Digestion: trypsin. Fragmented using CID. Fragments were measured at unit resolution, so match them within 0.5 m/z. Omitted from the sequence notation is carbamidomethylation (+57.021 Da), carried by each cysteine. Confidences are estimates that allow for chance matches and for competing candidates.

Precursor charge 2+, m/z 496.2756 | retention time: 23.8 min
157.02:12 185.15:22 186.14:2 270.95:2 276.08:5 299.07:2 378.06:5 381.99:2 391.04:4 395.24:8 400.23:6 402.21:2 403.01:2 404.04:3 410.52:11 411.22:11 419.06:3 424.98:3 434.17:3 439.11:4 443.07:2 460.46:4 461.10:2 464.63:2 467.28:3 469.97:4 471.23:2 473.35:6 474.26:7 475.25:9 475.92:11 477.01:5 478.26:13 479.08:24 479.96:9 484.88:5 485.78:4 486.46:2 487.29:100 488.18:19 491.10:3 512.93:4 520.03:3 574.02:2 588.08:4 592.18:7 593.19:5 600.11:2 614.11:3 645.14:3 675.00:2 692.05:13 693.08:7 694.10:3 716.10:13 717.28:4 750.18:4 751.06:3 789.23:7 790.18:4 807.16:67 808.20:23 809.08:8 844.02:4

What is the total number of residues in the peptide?
Length: 11 residues.

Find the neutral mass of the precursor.
Result 990.537 Da; calc: (m/z − 1.00728) × 2.

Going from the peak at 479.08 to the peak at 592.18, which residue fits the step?
The residue mass of leucine or isoleucine (L/I) is 113.08, which matches the gap of 113.10.

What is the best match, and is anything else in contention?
{"ALGGTITGSSK": "99%"}

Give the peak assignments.
378.06  y4
479.08  y5
592.18  y6
750.18  y8
807.16  y9
185.15  b2
299.07  b4
614.11  b7
789.23  y9-H2O
395.24  y9-H2O^2
381.99  b5-H2O
157.02  a2
270.95  a4
487.29  parent-H2O^2
479.96  y5+i
808.20  y9+i

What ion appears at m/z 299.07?
mz=299.07; ion=b4; description=the first 4 residues (ALGG), charge 1+

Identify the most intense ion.
The peak at m/z 487.29 comes from parent-H2O^2, that is, the whole peptide after loss of water.

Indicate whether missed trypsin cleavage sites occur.
Zero missed sites.